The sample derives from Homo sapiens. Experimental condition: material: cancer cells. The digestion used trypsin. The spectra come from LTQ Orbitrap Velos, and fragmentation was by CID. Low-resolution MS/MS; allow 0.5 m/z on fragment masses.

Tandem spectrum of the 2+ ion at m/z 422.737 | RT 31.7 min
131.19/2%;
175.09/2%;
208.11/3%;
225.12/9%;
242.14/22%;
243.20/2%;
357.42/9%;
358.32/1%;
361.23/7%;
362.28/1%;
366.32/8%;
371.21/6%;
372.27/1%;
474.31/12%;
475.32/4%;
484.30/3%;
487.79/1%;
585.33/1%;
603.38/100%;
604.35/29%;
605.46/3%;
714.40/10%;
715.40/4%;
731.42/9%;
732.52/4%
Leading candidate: GALEIWR
Confidence: secure, 98%
Mods: none
Intensity explained: 78%
Cleavages seen: 4 of 6
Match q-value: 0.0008
Observed mass: 843.459 Da
Cleavage: one end was not made by the enzyme
Peak identities: 175.09 y1, 225.12 b3-NH3, 242.14 b3, 361.23 y2, 362.28 y2 M+1, 371.21 b4, 372.27 b4 M+1, 474.31 y3, 475.32 y3 M+1, 484.30 b5, 585.33 y4-H2O, 603.38 y4, 604.35 y4 M+1